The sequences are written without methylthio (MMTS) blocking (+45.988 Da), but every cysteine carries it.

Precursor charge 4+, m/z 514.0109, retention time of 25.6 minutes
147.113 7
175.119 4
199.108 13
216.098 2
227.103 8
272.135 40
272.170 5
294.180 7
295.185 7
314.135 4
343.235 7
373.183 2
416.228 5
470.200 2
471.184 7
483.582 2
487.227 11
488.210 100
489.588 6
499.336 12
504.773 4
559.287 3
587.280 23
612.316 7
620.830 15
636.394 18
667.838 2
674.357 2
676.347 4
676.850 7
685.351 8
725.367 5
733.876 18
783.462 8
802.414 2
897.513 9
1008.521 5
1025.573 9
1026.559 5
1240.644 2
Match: RN(+0.98)TDVPESQQNFHRPVK
Confidence: 98%
Runners-up: none found
Molecular formula: C87H137N29O29 | Precursor error: +0.4 ppm | Matched intensity: 86% | Bond coverage: 13 of 16 | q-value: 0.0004 | Precursor neutral mass: 2052.014 Da
Marked peaks: 147.113 y(1)+, 199.108 int(PE-CO), 216.098 int(SQ), 227.103 int(PE), 272.135 b(2)+, 314.135 int(PES), 343.235 y(3)+, 373.183 b(3)+, 470.200 b(4)-H2O+, 471.184 b(4)-NH3+, 488.210 b(4)+, 489.588 y(12)+++, 499.336 y(4)+, 504.773 y(8)-NH3++, 559.287 a(5)+, 587.280 b(5)+, 612.316 y(10)-NH3++, 620.830 y(10)++, 636.394 y(5)+, 676.347 y(11)-H2O++, 676.850 y(11)-H2O++ iso1, 685.351 y(11)++, 725.367 y(12)-NH3++, 733.876 y(12)++, 783.462 y(6)+, 897.513 y(7)+, 1025.573 y(8)+, 1240.644 y(10)+

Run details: The sample is from Homo sapiens. Conditions of this sample: strain: HEK293T; material: cells (anti-FLAG immunoprecipitate); time: 48 h after transfection; extract: glycine eluate, trypsin digest. Cleaved with trypsin. Which instrument and fragmentation? Q Exactive and HCD.